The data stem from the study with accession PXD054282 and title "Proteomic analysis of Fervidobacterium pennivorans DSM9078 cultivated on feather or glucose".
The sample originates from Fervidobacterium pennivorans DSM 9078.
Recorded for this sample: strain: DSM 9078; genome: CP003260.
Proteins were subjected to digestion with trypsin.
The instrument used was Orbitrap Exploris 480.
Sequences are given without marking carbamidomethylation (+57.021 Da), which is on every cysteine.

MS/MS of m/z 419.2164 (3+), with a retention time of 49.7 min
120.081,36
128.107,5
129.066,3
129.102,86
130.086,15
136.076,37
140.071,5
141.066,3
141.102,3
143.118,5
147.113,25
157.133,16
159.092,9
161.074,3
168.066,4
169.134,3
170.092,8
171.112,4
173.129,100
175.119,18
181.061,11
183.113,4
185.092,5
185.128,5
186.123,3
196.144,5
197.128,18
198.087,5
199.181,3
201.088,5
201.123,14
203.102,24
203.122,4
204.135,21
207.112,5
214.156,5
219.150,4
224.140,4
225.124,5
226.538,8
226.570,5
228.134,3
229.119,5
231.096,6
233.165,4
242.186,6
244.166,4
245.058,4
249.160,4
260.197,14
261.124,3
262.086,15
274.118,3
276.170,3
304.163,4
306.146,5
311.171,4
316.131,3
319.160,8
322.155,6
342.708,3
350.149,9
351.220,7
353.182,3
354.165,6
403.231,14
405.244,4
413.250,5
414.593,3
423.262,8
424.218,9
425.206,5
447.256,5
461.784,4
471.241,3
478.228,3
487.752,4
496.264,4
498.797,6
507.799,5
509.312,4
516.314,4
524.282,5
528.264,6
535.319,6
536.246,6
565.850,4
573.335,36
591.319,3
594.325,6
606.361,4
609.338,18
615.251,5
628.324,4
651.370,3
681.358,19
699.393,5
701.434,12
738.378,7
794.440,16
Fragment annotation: 147.113 [y1] | 204.135 [y2] | 319.160 [y3] | 447.256 [y4] | 594.325 [y5] | 681.358 [y6] | 794.440 [y7] | 471.241 [y8^2] | 528.264 [y9^2] | 201.123 [b2] | 129.102 [y1-H2O] | 130.086 [y1-NH3] | 186.123 [y2-H2O] | 496.264 [y9-CH4SO^2] | 183.113 [b2-H2O] | 173.129 [a2] | 628.324 [precursor^2] | 478.228 [int(SFKD)] | 120.081 [immonium F]
Rank 1: SLNM(+15.99)LSFKDGK
Match confidence: confident, 99%
Molecular formula: C54H90N14O18S | Backbone bonds with an ion: 9 of 10 | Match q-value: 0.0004 | From protein: 5'-nucleotidase/2',3'-cyclic phosphodiesterase-like hydrolase (Ferpe_1001, H9UC67) | Protein positions: 411-421 | Order not fixed by the main ion series: S1-L2